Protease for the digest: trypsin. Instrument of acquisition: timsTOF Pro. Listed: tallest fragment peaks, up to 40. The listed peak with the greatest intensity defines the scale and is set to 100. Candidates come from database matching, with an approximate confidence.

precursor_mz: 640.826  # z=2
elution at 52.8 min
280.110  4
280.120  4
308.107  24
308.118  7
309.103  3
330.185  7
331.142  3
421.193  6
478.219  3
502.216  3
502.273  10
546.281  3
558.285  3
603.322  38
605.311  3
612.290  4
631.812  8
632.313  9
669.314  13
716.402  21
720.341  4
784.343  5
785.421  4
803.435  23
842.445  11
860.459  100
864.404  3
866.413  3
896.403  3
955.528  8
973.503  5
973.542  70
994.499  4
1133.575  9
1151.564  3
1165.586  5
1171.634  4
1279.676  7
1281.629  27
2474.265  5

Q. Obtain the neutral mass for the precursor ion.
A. Neutral mass: 1279.637 Da; formula: (m/z − 1.00728) × 2.

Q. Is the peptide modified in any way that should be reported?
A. Yes, this peptide carries carbamidomethylation on C2.

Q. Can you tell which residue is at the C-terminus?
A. Arginine [R].

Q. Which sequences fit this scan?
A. FC(cam)LGSLTNVNR, 0.99

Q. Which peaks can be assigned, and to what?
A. 280.110 a2, 308.107 b2, 331.142 internal C(cam)LG, 421.193 b3, 478.219 b4, 502.273 y4, 558.285 y10-H2O^2+, 603.322 y5, 631.812 parent-H2O^2+, 632.313 parent-NH3^2+, 716.402 y6, 785.421 y7-H2O, 803.435 y7, 842.445 y8-H2O, 860.459 y8, 955.528 y9-H2O, 973.542 y9, 1133.575 y10

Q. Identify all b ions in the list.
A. b2, b3 and b4.

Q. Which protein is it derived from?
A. Mothers against decapentaplegic homolog (XAT740_LOCUS33736, A0A815KNT1, Adineta ricciae), residues 269 to 279; it is shared, with other genes numbering 14.

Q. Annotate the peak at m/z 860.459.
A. The ion at m/z 860.459 is y8, corresponding to the last 8 residues (GSLTNVNR), charge 1+.